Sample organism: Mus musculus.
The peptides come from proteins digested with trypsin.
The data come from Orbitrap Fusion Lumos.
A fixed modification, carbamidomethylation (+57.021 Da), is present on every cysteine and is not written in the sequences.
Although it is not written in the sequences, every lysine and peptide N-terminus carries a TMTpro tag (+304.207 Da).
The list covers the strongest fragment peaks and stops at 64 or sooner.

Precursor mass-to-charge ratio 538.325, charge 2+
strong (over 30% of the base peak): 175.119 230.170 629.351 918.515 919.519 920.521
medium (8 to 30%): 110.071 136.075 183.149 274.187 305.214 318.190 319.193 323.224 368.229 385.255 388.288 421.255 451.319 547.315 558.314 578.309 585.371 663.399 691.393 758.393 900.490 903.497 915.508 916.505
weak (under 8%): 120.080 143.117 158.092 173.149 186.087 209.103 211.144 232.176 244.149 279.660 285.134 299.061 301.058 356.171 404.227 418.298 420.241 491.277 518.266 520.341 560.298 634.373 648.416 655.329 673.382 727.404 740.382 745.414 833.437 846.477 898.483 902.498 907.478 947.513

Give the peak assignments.
175.119 y1
385.255 y3
585.371 y5
491.277 b2
578.309 b3
691.393 b4
158.092 y1-NH3
368.229 y3-NH3
560.298 b3-H2O
673.382 b4-H2O
663.399 a4
305.214 tag ion

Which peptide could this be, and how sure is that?
GESIPIR [90%]

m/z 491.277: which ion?
m/z 491.277 corresponds to b2, i.e. the first 2 residues (GE), charge 1+.

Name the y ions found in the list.
y1, y3 and y5.